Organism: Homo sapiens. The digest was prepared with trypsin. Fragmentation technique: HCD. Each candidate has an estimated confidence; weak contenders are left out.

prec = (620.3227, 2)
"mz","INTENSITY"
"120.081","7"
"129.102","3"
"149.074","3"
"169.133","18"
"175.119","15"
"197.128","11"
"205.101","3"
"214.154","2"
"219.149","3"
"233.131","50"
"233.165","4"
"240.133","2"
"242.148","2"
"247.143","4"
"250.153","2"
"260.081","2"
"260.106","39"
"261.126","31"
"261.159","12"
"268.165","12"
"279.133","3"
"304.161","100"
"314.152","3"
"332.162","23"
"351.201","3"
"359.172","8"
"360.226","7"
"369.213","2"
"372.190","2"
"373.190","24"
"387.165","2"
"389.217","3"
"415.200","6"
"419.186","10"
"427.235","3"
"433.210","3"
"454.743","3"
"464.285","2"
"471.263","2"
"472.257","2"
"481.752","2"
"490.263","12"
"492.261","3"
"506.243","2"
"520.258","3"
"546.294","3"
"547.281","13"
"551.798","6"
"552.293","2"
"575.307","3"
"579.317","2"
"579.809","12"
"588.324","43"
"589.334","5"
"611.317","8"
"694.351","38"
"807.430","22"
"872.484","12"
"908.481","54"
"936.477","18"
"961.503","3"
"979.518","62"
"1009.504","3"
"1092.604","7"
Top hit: M(ox)LATLFKDER, probability 99%
PTMs: oxidation on M1; Chemical formula: C54H90N14O17S; Precursor mass error: -1.7 ppm; Backbone bonds with an ion: 9 of 9; From protein: COP9 signalosome complex subunit 4 (COPS4, Q9BT78); Observed mass: 1238.631 Da
Annotated peaks: 304.16: y_2+ | 979.52: y_8+ | 908.48: y_7+ | 233.13: a_2+ | 588.32: precursor-CH4SO++ | 694.35: y_5+ | 261.13: b_2+ | 332.16: b_3+ | 807.43: y_6+ | 936.48: b_8+ | 175.12: y_1+ | 547.28: y_4+ | 490.26: y_8++ | 872.48: b_8-CH4SO+ | 268.17: b_3-CH4SO+ | 261.16: internal LF | 197.13: b_2-CH4SO+ | 419.19: y_3+ | 611.32: precursor-H2O++ | 1092.60: y_9+ | 120.08: F immonium | 415.20: b_4-H2O+ | 233.17: internal LF-CO | 433.21: b_4+ | 961.50: y_8-H2O+ | 454.74: y_7++ | 314.15: b_3-H2O+ | 546.29: b_5+ | 369.21: b_4-CH4SO+ | 481.75: y_8-NH3++